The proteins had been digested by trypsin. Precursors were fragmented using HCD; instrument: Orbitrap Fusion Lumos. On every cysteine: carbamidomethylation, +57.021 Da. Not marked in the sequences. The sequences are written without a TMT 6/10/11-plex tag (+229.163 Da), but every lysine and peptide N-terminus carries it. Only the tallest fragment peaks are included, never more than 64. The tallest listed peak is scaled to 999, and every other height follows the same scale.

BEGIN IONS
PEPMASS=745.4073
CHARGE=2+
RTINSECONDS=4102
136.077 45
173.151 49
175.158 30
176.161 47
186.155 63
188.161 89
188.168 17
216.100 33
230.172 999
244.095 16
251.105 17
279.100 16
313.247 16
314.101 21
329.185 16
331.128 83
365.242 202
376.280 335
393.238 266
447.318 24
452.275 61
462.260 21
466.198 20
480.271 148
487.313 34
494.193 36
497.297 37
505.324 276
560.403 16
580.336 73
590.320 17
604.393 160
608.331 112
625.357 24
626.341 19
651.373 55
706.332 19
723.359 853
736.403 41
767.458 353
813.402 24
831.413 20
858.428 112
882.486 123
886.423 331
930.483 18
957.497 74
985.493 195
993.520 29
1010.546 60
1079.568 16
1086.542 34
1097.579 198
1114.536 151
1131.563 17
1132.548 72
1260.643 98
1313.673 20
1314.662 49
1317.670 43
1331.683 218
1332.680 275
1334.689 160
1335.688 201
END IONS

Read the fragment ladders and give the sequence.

Precursor neutral mass is 1488.800 Da (m/z 745.4073, charge state 2+).

y series, read from the C-terminus, starting from water plus a proton (19.018):
y1 376.280: +357.262 = K(+229.16)
y2 505.324: +129.044 = E
y3 604.393: +99.069 = V
y4 767.458: +163.065 = Y
y5 882.486: +115.028 = D
y6 1010.546: +128.060 = Q
y7 1097.579: +87.033 = S
Subtracting the last y ion from MH+: 392.23 = Y with the terminal +229.16

b series | from N-terminus | start H+ (1.007):
b1 393.238: +392.231 = Y with the terminal +229.16
b2 480.271: +87.033 = S
b3 608.331: +128.060 = Q
b4 723.359: +115.028 = D
b5 886.423: +163.064 = Y
b6 985.493: +99.070 = V
b7 1114.536: +129.043 = E
Step from the last b ion to MH+ less water: 357.26 = K(+229.16)

Record: peptide YSQDYVEK, matched; mass 1488.787 Da, calculated.

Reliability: near certain
Assigned peaks:
| m/z | ion |
|---|---|
| 376.280 | y1 |
| 505.324 | y2 |
| 604.393 | y3 |
| 767.458 | y4 |
| 882.486 | y5 |
| 1010.546 | y6 |
| 1097.579 | y7 |
| 393.238 | b1 |
| 480.271 | b2 |
| 608.331 | b3 |
| 723.359 | b4 |
| 886.423 | b5 |
| 985.493 | b6 |
| 1114.536 | b7 |
| 487.313 | y2-H2O |
| 993.520 | y6-NH3 |
| 1079.568 | y7-H2O |
| 462.260 | b2-H2O |
| 590.320 | b3-H2O |
| 706.332 | b4-NH3 |
| 365.242 | a1 |
| 452.275 | a2 |
| 580.336 | a3 |
| 858.428 | a5 |
| 957.497 | a6 |
| 1086.542 | a7 |
| 736.403 | precursor-H2O(2+) |
| 216.100 | internal-SQ |
| 244.095 | internal-QD |
| 251.105 | internal-DY-CO |
| 279.100 | internal-DY |
| 331.128 | internal-SQD |
| 494.193 | internal-SQDY |
| 136.077 | imm Y |
| 230.172 | whole tag |